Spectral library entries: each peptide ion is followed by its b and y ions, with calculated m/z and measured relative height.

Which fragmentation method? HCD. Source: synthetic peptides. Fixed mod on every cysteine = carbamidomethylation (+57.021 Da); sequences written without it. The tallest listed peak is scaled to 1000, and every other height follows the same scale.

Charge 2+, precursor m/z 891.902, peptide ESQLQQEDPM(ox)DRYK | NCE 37
147.113,"37" [y1+]
345.140,"440" [b3+]
458.225,"123" [b4+]
466.277,"436" [y3+]
581.304,"117" [y4+]
586.283,"80" [b5+]
825.392,"1000" [y6+]
940.419,"103" [y7+]
1069.462,"109" [y8+]
1197.521,"155" [y9+]
1325.579,"63" [y10+]
1438.663,"65" [y11+]

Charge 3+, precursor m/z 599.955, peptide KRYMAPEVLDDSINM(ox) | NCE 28
166.053,"912" [y1+]
280.096,"1000" [y2+]
285.203,"14" [b2+]
325.676,"16" [b5++]
374.202,"28" [b6++]
393.180,"26" [y3+]
438.723,"177" [b7++]
488.258,"308" [b8++]
544.800,"179" [b9++]
579.307,"75" [b4+]
602.313,"239" [b10++]
650.344,"177" [b5+]
659.827,"382" [b11++]
703.343,"914" [b12++]
759.885,"391" [b13++]
816.906,"322" [b14++]
876.440,"130" [b7+]
975.508,"122" [b8+]
1088.592,"37" [b9+]
1203.619,"24" [b10+]
1405.678,"21" [b12+]

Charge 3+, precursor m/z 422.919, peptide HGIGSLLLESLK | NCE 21
147.113,"37" [y1+]
195.088,"13" [b2+]
260.197,"23" [y2+]
283.158,"24" [b6++]
295.181,"152" [y5++]
308.172,"12" [b3+]
339.700,"52" [b7++]
347.229,"106" [y3+]
351.723,"159" [y6++]
365.193,"28" [b4+]
396.242,"9" [b8++]
408.265,"12" [y7++]
452.225,"311" [b5+]
460.764,"4" [b9++]
476.271,"389" [y4+]
565.309,"857" [b6+]
589.356,"1000" [y5+]
678.393,"294" [b7+]
702.440,"358" [y6+]
791.477,"13" [b8+]
815.524,"9" [y7+]

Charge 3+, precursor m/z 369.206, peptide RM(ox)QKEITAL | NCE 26
132.102,"1000" [y1+]
203.139,"191" [y2+]
345.174,"275" [b5++]
401.716,"222" [b6++]
432.202,"124" [b3+]
452.239,"112" [b7++]
487.758,"186" [b8++]
560.297,"72" [b4+]
689.340,"248" [b5+]
802.424,"64" [b6+]

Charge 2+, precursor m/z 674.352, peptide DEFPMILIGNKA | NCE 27
218.150,"57" [y2+]
245.077,"872" [b2+]
332.193,"246" [y3+]
389.214,"230" [y4+]
392.145,"145" [b3+]
478.784,"617" [y9++]
502.298,"398" [y5+]
552.318,"453" [y10++]
615.382,"314" [y6+]
629.829,"107" [b11++]
728.466,"96" [y7+]
733.323,"67" [b6+]
846.407,"93" [b7+]
956.560,"1000" [y9+]
959.491,"28" [b8+]
1103.628,"119" [y10+]

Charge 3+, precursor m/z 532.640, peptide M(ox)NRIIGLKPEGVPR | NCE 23
175.119,"18" [y1+]
272.172,"23" [y2+]
327.682,"902" [y6++]
351.192,"18" [b6++]
391.730,"112" [y7++]
407.734,"22" [b7++]
428.262,"83" [y4+]
448.272,"11" [y8++]
471.781,"133" [b8++]
476.782,"28" [y9++]
520.308,"46" [b9++]
531.271,"28" [b4+]
557.304,"63" [y5+]
584.829,"38" [b10++]
644.355,"89" [b5+]
654.357,"1000" [y6+]
662.874,"15" [b12++]
701.376,"88" [b6+]
782.452,"19" [y7+]
814.460,"535" [b7+]
942.555,"240" [b8+]
952.557,"13" [y9+]

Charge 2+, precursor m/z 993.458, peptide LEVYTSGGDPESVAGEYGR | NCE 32
175.119,"129" [y1+]
232.140,"103" [y2+]
243.134,"869" [b2+]
342.202,"298" [b3+]
395.204,"200" [y3+]
581.268,"91" [y5+]
652.305,"214" [y6+]
751.373,"79" [y7+]
838.405,"201" [y8+]
1064.501,"1000" [y10+]
1236.549,"74" [y12+]
1293.571,"229" [y13+]
1380.603,"287" [y14+]
1481.650,"235" [y15+]
1644.714,"96" [y16+]

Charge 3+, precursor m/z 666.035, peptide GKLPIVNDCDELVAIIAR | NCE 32
175.119,"141" [y1+]
186.124,"153" [b2+]
246.156,"63" [y2+]
299.208,"71" [b3+]
359.240,"165" [y3+]
396.261,"16" [b4+]
472.324,"325" [y4+]
509.345,"72" [b5+]
543.361,"1000" [y5+]
608.413,"79" [b6+]
621.295,"27" [b11++]
642.430,"671" [y6+]
727.371,"23" [b13++]
755.514,"207" [y7+]
884.556,"56" [y8+]
999.583,"76" [y9+]
1112.541,"51" [b10+]
1241.583,"177" [b11+]
1274.641,"24" [y11+]
1354.667,"72" [b12+]
1388.684,"15" [y12+]

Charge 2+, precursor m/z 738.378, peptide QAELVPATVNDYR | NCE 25
175.119,"9" [y1+]
200.103,"39" [b2+]
329.146,"86" [b3+]
338.182,"47" [y2+]
442.230,"127" [b4+]
468.233,"47" [y8++]
541.298,"123" [b5+]
567.252,"8" [y4+]
574.309,"119" [y10++]
767.368,"9" [y6+]
935.458,"1000" [y8+]
1034.526,"98" [y9+]
1147.611,"147" [y10+]
1276.653,"46" [y11+]

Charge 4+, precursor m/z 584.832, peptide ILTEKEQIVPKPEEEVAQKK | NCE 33
147.113,"935" [y1+]
227.175,"397" [b2+]
275.208,"324" [y2+]
287.190,"62" [y5++]
474.303,"254" [y4+]
529.280,"844" [y9++]
576.337,"201" [b10++]
584.656,"130" [y15+++]
593.327,"103" [y10++]
627.354,"435" [y16+++]
641.854,"625" [y11++]
670.369,"168" [y17+++]
691.388,"231" [y12++]
702.414,"273" [y6+]
704.051,"577" [y18+++]
811.959,"227" [y14++]
831.457,"134" [y7+]
842.462,"226" [b7+]
876.481,"260" [y15++]
940.528,"206" [y16++]
960.500,"105" [y8+]
1057.552,"1000" [y9+]
1282.700,"421" [y11+]

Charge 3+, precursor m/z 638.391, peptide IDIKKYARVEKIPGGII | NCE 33
132.102,"596" [y1+]
229.118,"411" [b2+]
245.186,"249" [y2+]
342.202,"88" [b3+]
456.282,"712" [y5+]
470.297,"46" [b4+]
494.801,"63" [b8++]
569.366,"55" [y6+]
576.859,"42" [y11++]
598.392,"49" [b5+]
608.856,"64" [b10++]
658.390,"252" [y12++]
672.904,"503" [b11++]
722.438,"542" [y13++]
729.446,"764" [b12++]
777.972,"238" [b13++]
786.485,"852" [y14++]
806.483,"93" [b14++]
834.993,"1000" [b15++]
843.027,"378" [y15++]
891.535,"359" [b16++]
900.541,"230" [y16++]
988.594,"168" [b8+]
1216.705,"57" [b10+]
1344.800,"108" [b11+]
1457.884,"52" [b12+]

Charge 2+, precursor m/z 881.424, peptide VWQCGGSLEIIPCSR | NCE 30
175.119,"18" [y1+]
286.155,"136" [b2+]
414.214,"69" [b3+]
422.182,"19" [y3+]
519.234,"1000" [y4+]
574.244,"17" [b4+]
632.318,"218" [y5+]
738.850,"14" [y13++]
745.403,"107" [y6+]
874.445,"149" [y7+]
888.403,"13" [b8+]
987.529,"96" [y8+]
1017.446,"46" [b9+]
1074.561,"68" [y9+]
1130.530,"40" [b10+]
1131.583,"84" [y10+]
1188.604,"207" [y11+]
1348.635,"298" [y12+]
1476.693,"83" [y13+]

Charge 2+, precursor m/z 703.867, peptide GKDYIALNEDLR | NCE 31
175.119,"89" [y1+]
186.124,"408" [b2+]
288.203,"751" [y2+]
301.151,"407" [b3+]
403.230,"57" [y3+]
464.214,"311" [b4+]
472.264,"4" [y8++]
532.273,"71" [y4+]
560.269,"17" [b10++]
577.298,"189" [b5+]
646.315,"239" [y5+]
648.335,"89" [b6+]
675.357,"40" [y11++]
759.400,"323" [y6+]
761.419,"65" [b7+]
830.437,"1000" [y7+]
875.462,"10" [b8+]
943.521,"392" [y8+]
1004.505,"7" [b9+]
1106.584,"232" [y9+]
1119.532,"66" [b10+]
1221.611,"343" [y10+]
1232.616,"4" [b11+]